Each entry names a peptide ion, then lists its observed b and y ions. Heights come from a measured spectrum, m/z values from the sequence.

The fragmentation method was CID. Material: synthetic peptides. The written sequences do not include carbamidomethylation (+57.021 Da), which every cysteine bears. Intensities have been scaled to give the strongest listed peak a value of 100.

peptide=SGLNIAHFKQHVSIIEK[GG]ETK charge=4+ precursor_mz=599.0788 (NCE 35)
1. 248.160; 4 (y2)
2. 258.145; 5 (b3)
3. 310.174; 1 (y4^2)
4. 354.533; 2 (y8^3)
5. 366.201; 2 (b10^3)
6. 372.188; 4 (b4)
7. 374.695; 1 (y5^2)
8. 377.203; 2 (y3)
9. 411.888; 1 (b11^3)
10. 420.722; 2 (b8^2)
11. 431.237; 8 (y6^2)
12. 433.242; 1 (y10^3)
13. 444.911; 8 (b12^3)
14. 473.921; 8 (b13^3)
15. 475.928; 2 (y11^3)
16. 484.769; 2 (b9^2)
17. 485.272; 5 (b5)
18. 487.779; 3 (y7^2)
19. 511.616; 8 (b14^3)
20. 518.626; 11 (y12^3)
21. 531.295; 5 (y8^2)
22. 548.799; 2 (b10^2)
23. 549.311; 14 (b15^3)
24. 556.309; 3 (b6)
25. 567.649; 6 (y13^3)
26. 580.830; 28 (y9^2)
27. 613.336; 4 (y14^3)
28. 617.328; 8 (b11^2)
29. 619.341; 11 (y4)
30. 637.015; 24 (y15^3)
31. 649.359; 3 (y10^2)
32. 666.862; 11 (b12^2)
33. 673.037; 7 (b17^3)
34. 674.709; 10 (y16^3)
35. 693.368; 4 (b7)
36. 710.378; 9 (b13^2)
37. 713.388; 100 (y11^2)
38. 716.052; 23 (b18^3)
39. 748.384; 18 (y5)
40. 749.734; 14 (b19^3)
41. 750.418; 80 (y18^3)
42. 766.920; 22 (b14^2)
43. 769.425; 37 (y19^3)
44. 777.436; 26 (y12^2)
45. 823.462; 5 (b15^2)
46. 840.436; 2 (b8)
47. 850.970; 2 (y13^2)
48. 861.468; 10 (y6)
49. 887.984; 5 (b16^2)
50. 919.500; 2 (y14^2)
51. 955.018; 3 (y15^2)
52. 974.552; 3 (y7)
53. 1061.584; 8 (y8)

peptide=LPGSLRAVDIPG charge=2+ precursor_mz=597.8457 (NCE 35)
1. 173.092; 10 (y2)
2. 286.176; 4 (y3)
3. 455.261; 22 (b9^2)
4. 468.282; 1 (b5)
5. 511.803; 19 (b10^2)
6. 541.304; 9 (y11^2)
7. 560.330; 5 (b11^2)
8. 571.309; 1 (y6)
9. 624.383; 1 (b6)
10. 695.420; 1 (b7)
11. 727.410; 1 (y7)
12. 794.488; 6 (b8)
13. 840.494; 1 (y8)
14. 909.515; 19 (b9)
15. 984.547; 3 (y10)
16. 1022.599; 100 (b10)

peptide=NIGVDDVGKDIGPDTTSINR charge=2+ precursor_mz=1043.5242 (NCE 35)
1. 384.224; 4 (b4)
2. 402.246; 4 (y3)
3. 489.278; 10 (y4)
4. 499.251; 6 (b5)
5. 590.326; 8 (y5)
6. 592.301; 3 (b12^2)
7. 614.278; 17 (b6)
8. 640.828; 3 (b13^2)
9. 658.844; 3 (y12^2)
10. 687.355; 4 (y13^2)
11. 691.373; 71 (y6)
12. 698.341; 4 (b14^2)
13. 713.346; 10 (b7)
14. 736.889; 8 (y14^2)
15. 770.368; 3 (b8)
16. 794.402; 14 (y15^2)
17. 799.389; 3 (b16^2)
18. 806.400; 6 (y7)
19. 842.905; 4 (b17^2)
20. 851.916; 10 (y16^2)
21. 898.463; 12 (b9)
22. 899.447; 15 (b18^2)
23. 901.450; 7 (y17^2)
24. 903.453; 33 (y8)
25. 929.961; 50 (y18^2)
26. 956.468; 6 (b19^2)
27. 960.474; 100 (y9)
28. 986.503; 12 (y19^2)
29. 1013.490; 40 (b10)
30. 1073.559; 60 (y10)
31. 1126.574; 35 (b11)
32. 1183.595; 8 (b12)
33. 1188.585; 46 (y11)
34. 1316.680; 11 (y12)
35. 1373.702; 47 (y13)
36. 1395.675; 32 (b14)
37. 1472.770; 38 (y14)
38. 1587.797; 14 (y15)
39. 1597.770; 3 (b16)
40. 1684.802; 4 (b17)
41. 1702.824; 6 (y16)
42. 1797.886; 1 (b18)
43. 1911.929; 3 (b19)

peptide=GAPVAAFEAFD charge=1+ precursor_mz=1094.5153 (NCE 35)
1. 396.224; 4 (b5)
2. 467.261; 4 (b6)
3. 614.330; 13 (b7)
4. 628.261; 3 (y5)
5. 699.298; 3 (y6)
6. 743.372; 19 (b8)
7. 770.336; 4 (y7)
8. 814.409; 56 (b9)
9. 961.478; 100 (b10)
10. 966.457; 7 (y9)

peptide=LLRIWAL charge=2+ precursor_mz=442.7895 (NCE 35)
1. 132.102; 15 (y1)
2. 203.139; 26 (y2)
3. 227.175; 8 (b2)
4. 341.724; 4 (b5^2)
5. 377.242; 74 (b6^2)
6. 383.277; 15 (b3)
7. 386.247; 4 (y6^2)
8. 389.218; 8 (y3)
9. 496.361; 16 (b4)
10. 502.302; 7 (y4)
11. 658.404; 32 (y5)
12. 682.440; 48 (b5)
13. 753.477; 100 (b6)
14. 771.488; 6 (y6)

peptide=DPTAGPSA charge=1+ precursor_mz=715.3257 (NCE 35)
1. 274.140; 25 (y3)
2. 314.135; 10 (b3)
3. 331.161; 56 (y4)
4. 385.172; 15 (b4)
5. 402.198; 42 (y5)
6. 442.193; 100 (b5)
7. 503.246; 26 (y6)
8. 539.246; 5 (b6)
9. 600.299; 4 (y7)
10. 626.278; 54 (b7)

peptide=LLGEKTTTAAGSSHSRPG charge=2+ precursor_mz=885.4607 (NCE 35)
1. 329.193; 5 (y3)
2. 413.239; 10 (b4)
3. 416.225; 10 (y4)
4. 522.290; 20 (b11^2)
5. 541.334; 12 (b5)
6. 553.284; 25 (y5)
7. 640.316; 8 (y6)
8. 642.382; 8 (b6)
9. 677.852; 35 (b14^2)
10. 679.345; 38 (y14^2)
11. 721.368; 15 (b15^2)
12. 727.348; 15 (y7)
13. 743.430; 18 (b7)
14. 772.377; 38 (y16^2)
15. 784.370; 52 (y8)
16. 799.418; 100 (b16^2)
17. 828.919; 12 (y17^2)
18. 844.477; 32 (b8)
19. 847.945; 10 (b17^2)
20. 855.407; 48 (y9)
21. 915.515; 12 (b9)
22. 926.444; 27 (y10)
23. 986.552; 20 (b10)
24. 1027.492; 40 (y11)
25. 1043.573; 8 (b11)
26. 1128.539; 43 (y12)
27. 1130.605; 2 (b12)
28. 1229.587; 60 (y13)
29. 1354.696; 5 (b14)
30. 1441.728; 5 (b15)
31. 1486.724; 8 (y15)
32. 1543.746; 5 (y16)

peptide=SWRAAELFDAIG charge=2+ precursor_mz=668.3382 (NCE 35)
1. 375.187; 2 (y4)
2. 430.220; 2 (b3)
3. 501.257; 3 (b4)
4. 522.256; 3 (y5)
5. 538.762; 4 (b9^2)
6. 572.294; 8 (b5)
7. 574.280; 68 (b10^2)
8. 630.822; 100 (b11^2)
9. 635.340; 3 (y6)
10. 701.337; 4 (b6)
11. 764.383; 1 (y7)
12. 814.421; 8 (b7)
13. 961.489; 12 (b8)
14. 1076.516; 4 (b9)
15. 1147.553; 31 (b10)

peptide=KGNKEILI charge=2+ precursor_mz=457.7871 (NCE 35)
1. 132.102; 1 (y1)
2. 245.186; 21 (y2)
3. 300.167; 4 (b3)
4. 335.698; 11 (b6^2)
5. 358.270; 1 (y3)
6. 392.240; 100 (b7^2)
7. 428.262; 9 (b4)
8. 557.304; 7 (b5)
9. 670.388; 43 (b6)
10. 729.451; 3 (y6)
11. 783.472; 29 (b7)
12. 786.472; 24 (y7)